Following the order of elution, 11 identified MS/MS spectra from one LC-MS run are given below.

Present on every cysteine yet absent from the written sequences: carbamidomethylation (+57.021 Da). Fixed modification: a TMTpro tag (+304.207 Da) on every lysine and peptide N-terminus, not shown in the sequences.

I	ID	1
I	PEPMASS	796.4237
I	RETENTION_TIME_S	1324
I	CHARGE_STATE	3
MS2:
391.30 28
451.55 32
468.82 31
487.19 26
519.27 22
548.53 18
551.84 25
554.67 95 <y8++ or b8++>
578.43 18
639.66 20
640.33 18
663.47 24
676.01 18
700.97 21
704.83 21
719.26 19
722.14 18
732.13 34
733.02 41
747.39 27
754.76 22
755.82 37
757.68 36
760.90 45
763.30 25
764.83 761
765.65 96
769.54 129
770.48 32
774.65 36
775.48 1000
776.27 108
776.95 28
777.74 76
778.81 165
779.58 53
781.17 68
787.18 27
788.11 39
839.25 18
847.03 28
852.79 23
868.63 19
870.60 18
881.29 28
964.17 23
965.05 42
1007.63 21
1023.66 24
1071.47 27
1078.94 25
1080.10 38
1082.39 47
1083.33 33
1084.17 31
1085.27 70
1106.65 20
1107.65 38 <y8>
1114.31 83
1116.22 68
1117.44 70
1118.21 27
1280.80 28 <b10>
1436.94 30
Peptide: AM(+15.99)ETLNGAGDTGGKPSTR
Conf.: 90%
Calculated mass: 2386.2408 Da
Matched intensity: 4%
Cleavages seen: 1 of 17
Order taken from the database: A1-D10, T11-R18

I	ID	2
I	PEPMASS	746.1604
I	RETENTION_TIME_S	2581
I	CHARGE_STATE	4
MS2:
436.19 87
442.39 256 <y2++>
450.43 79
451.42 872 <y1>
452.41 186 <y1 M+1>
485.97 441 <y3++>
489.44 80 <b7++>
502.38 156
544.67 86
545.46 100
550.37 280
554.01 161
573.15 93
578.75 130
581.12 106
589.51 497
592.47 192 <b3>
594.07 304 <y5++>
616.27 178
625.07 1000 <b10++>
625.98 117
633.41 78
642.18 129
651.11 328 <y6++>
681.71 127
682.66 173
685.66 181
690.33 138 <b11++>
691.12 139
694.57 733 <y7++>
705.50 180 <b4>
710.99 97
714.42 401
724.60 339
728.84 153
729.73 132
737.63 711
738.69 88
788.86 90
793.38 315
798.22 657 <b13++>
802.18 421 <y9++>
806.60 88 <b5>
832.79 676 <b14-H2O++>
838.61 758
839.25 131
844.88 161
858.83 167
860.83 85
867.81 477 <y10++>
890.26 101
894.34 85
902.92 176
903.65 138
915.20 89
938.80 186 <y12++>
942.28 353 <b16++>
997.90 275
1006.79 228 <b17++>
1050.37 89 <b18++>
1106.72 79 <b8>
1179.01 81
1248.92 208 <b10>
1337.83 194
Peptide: STVLTNGEAAMQSSNSESKK
Conf.: 99%
Calculated mass: 2980.5957 Da
Matched intensity: 52%
Cleavages seen: 14 of 19
Order taken from the database: S1-V3, N6-G7, Q12-S13

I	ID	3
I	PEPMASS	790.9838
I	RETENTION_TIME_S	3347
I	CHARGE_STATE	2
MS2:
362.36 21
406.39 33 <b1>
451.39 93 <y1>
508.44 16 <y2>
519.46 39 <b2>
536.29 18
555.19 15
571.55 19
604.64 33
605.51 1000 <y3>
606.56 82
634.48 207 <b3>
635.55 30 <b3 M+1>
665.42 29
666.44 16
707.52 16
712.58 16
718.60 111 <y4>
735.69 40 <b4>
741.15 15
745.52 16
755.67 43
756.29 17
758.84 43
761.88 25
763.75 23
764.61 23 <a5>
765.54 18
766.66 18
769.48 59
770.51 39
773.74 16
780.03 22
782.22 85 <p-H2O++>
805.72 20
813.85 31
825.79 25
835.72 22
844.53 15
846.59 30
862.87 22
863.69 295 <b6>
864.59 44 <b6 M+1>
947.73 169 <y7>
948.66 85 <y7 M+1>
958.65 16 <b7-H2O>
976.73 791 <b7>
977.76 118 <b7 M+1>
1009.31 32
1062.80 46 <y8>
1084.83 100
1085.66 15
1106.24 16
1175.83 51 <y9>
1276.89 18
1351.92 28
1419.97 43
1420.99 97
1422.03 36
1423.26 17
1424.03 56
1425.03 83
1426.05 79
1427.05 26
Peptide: TLDTGAIPGK
Conf.: 99%
Calculated mass: 1579.9431 Da
Matched intensity: 70%
Cleavages seen: 8 of 9
Order taken from the database: G5-A6

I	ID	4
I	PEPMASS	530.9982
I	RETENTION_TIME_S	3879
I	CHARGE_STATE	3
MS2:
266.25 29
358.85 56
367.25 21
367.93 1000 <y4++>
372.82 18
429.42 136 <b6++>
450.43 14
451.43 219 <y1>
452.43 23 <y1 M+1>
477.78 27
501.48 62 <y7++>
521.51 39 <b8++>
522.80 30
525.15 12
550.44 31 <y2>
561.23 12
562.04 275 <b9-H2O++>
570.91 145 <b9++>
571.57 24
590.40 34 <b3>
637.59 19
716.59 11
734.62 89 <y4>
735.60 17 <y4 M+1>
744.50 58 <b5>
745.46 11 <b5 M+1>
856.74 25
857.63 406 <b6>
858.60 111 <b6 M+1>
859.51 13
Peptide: AVDPGLPSVK
Conf.: 99%
Calculated mass: 1589.9638 Da
Matched intensity: 90%
Cleavages seen: 5 of 9
Order taken from the database: A1-D3, P4-G5, P7-S8

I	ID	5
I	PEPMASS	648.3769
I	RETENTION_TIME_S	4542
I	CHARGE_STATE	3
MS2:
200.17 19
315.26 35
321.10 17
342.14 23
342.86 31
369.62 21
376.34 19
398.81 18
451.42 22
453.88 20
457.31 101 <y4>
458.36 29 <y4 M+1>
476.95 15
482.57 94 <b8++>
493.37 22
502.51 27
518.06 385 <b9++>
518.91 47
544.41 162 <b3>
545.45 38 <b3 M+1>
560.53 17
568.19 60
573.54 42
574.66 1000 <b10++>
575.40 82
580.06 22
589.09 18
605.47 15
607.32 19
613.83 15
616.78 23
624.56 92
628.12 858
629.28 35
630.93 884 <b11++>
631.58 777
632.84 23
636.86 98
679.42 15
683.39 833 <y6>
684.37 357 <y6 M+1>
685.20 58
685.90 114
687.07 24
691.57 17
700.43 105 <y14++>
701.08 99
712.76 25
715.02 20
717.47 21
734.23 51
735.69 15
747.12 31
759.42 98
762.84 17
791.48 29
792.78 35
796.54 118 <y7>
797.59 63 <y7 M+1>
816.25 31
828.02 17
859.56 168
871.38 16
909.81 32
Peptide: APAPPPAGALLPEPGQR
Conf.: 99%
Calculated mass: 1942.0961 Da
Matched intensity: 55%
Cleavages seen: 6 of 16
Order taken from the database: A1-A3, P4-G8, P12-E13, P14-R17

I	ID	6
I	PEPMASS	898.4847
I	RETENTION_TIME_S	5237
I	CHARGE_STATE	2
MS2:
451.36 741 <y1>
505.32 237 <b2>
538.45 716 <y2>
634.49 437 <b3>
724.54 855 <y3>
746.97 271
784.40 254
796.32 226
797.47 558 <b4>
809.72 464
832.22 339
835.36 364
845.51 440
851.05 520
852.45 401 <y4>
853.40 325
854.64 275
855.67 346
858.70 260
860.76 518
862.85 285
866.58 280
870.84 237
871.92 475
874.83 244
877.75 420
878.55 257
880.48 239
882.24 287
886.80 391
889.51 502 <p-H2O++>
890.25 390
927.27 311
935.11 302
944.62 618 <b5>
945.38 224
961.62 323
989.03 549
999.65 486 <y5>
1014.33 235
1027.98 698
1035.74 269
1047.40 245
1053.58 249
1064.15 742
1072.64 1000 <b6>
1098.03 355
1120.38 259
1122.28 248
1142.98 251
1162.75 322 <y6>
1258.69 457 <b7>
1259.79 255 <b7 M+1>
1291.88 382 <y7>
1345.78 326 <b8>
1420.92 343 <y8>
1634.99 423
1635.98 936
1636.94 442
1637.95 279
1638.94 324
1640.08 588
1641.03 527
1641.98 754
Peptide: AEEYFQWSK
Conf.: 99%
Calculated mass: 1794.9438 Da
Matched intensity: 33%
Cleavages seen: 8 of 8
Order taken from the database: none

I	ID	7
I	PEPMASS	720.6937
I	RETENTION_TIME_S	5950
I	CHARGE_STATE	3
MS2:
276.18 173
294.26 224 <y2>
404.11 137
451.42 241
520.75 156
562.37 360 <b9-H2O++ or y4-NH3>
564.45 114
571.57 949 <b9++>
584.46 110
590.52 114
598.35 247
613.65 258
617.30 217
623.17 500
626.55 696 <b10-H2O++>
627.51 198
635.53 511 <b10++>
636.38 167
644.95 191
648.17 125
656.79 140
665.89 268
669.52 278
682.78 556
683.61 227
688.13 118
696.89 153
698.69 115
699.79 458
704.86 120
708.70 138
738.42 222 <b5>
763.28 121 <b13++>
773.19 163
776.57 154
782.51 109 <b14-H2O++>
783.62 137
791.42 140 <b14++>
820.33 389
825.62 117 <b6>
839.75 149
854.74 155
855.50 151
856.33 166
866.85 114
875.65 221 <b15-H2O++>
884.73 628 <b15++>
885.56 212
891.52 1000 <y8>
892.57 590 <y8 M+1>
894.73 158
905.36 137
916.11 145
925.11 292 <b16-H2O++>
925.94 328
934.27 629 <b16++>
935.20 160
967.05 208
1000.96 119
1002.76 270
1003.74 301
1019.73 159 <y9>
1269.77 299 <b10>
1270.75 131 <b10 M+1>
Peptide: STGSTSSQTQPGTGWVQF
Conf.: 90%
Calculated mass: 2159.0456 Da
Matched intensity: 45%
Cleavages seen: 8 of 17
Order taken from the database: S1-T5, S7-T9, P11-T13, Q17-F18

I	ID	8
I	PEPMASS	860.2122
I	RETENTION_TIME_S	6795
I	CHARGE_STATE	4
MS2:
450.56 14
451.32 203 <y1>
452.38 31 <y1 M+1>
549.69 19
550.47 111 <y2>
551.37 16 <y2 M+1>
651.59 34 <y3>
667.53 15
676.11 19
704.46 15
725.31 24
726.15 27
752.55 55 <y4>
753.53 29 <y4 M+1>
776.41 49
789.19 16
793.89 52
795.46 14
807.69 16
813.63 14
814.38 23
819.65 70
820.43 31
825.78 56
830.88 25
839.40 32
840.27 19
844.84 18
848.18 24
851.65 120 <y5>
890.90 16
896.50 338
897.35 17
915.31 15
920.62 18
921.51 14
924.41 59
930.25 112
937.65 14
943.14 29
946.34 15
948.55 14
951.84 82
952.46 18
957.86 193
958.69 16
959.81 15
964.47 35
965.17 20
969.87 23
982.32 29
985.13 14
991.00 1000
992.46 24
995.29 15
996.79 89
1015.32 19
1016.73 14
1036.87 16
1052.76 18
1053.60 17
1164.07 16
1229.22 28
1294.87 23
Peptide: WSDQVMLEGVNSEDKEMVTTVK
Conf.: 90%
Calculated mass: 3436.8040 Da
Matched intensity: 17%
Cleavages seen: 5 of 21
Order taken from the database: W1-M17

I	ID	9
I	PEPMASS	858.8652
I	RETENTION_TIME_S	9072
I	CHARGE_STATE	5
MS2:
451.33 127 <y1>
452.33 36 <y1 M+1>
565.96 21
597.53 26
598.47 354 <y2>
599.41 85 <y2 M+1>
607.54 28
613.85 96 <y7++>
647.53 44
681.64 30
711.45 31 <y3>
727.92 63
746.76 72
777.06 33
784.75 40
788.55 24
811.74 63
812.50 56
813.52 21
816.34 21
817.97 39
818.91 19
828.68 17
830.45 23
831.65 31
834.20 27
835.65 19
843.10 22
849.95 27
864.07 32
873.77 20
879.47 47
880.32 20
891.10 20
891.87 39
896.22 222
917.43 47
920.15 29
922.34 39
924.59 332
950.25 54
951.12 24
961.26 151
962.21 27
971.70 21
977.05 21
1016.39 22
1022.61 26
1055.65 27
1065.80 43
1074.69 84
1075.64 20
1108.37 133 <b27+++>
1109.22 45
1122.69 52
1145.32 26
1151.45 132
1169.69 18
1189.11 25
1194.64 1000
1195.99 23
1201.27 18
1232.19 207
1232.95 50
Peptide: AVNGAENDPFVRPNLPQLLTLAEYHEQEEIFK
Conf.: 90%
Calculated mass: 4289.2618 Da
Matched intensity: 19%
Cleavages seen: 5 of 31
Order taken from the database: A1-H25, E26-Q27

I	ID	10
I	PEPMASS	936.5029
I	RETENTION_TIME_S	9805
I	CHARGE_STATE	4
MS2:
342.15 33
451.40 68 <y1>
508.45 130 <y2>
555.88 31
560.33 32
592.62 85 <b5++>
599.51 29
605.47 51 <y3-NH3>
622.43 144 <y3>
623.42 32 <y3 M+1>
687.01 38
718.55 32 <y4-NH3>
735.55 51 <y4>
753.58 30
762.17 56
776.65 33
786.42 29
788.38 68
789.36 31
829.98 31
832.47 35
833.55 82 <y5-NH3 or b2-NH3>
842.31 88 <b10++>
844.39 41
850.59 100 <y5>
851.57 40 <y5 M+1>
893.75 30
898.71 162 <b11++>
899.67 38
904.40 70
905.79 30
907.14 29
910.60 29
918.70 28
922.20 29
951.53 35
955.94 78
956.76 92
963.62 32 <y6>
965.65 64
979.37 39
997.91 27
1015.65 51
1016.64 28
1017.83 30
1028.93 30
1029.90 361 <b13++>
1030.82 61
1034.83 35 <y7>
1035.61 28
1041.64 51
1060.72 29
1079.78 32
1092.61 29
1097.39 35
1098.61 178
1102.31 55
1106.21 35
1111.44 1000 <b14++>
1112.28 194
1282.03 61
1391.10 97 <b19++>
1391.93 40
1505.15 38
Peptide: KLMSDPDSSIIDFYPEDFAIDLNGK
Conf.: 99%
Calculated mass: 3741.9633 Da
Matched intensity: 55%
Cleavages seen: 12 of 24
Order taken from the database: K1-D5, P6-I10, D12-F13, P15-F18

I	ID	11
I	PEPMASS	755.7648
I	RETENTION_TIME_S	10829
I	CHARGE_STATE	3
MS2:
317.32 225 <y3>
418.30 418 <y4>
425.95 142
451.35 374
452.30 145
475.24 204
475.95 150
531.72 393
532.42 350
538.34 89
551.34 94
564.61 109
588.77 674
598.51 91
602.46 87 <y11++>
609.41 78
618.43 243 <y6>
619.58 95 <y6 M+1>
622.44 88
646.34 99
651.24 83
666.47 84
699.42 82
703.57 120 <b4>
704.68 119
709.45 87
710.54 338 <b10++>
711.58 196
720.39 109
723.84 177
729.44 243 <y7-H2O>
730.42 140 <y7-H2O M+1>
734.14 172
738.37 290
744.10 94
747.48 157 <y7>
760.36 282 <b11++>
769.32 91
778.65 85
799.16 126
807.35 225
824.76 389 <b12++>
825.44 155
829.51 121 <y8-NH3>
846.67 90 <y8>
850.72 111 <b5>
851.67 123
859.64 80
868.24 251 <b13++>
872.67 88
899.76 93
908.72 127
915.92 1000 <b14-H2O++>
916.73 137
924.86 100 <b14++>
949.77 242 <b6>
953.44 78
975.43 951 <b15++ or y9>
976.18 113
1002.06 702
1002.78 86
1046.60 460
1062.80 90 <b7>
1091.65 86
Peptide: DALVFVLIDEVESLTAAR
Conf.: 99%
Calculated mass: 2264.2589 Da
Matched intensity: 43%
Cleavages seen: 10 of 17
Order taken from the database: D1-V4, I8-E10, A16-R18

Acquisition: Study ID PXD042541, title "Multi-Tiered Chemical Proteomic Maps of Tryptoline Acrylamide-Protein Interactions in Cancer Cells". The sample under study is from Homo sapiens. Sample details: strain: Ramos; material: cells. Protease: trypsin. Note that fragmentation was by CID. MS2 resolution: low (0.5 m/z tolerance).